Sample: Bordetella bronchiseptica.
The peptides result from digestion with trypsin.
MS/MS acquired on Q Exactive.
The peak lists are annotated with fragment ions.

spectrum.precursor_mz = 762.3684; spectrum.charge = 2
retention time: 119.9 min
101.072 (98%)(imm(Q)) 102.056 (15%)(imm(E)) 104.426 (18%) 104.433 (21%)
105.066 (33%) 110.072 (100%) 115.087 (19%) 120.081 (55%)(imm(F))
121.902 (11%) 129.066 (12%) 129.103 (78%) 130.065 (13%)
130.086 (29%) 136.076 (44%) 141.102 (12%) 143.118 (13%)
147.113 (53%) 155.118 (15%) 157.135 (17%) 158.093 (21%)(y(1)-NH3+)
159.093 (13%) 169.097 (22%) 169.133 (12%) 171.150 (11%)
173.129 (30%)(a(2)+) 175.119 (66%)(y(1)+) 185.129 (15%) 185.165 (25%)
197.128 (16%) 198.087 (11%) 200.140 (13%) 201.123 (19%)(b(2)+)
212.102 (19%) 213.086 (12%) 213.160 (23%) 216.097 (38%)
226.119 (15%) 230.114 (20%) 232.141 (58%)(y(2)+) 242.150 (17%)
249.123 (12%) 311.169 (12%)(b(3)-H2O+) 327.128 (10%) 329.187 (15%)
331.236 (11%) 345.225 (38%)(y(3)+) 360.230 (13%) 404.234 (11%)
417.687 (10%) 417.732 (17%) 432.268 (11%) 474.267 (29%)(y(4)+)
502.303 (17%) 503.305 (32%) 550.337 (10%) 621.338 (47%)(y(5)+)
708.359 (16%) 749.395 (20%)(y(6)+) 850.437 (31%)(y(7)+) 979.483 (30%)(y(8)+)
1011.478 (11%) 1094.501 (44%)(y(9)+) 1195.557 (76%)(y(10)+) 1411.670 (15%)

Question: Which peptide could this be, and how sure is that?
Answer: ISQTDETQFEIGR (confidence 0.99)

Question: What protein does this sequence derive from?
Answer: Poly-beta-hydroxybutyrate polymerase (phbC, A0ABR4RF52), residues 144 to 156.

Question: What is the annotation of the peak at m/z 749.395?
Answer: Ion: y(6)+. m/z: 749.395. Corresponds to the last 6 residues (QFEIGR), charge 1+.

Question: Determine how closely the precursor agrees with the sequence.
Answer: With a calculated m/z of 762.3705, the error comes to -2.7 ppm.

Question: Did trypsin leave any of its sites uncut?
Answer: No missed sites.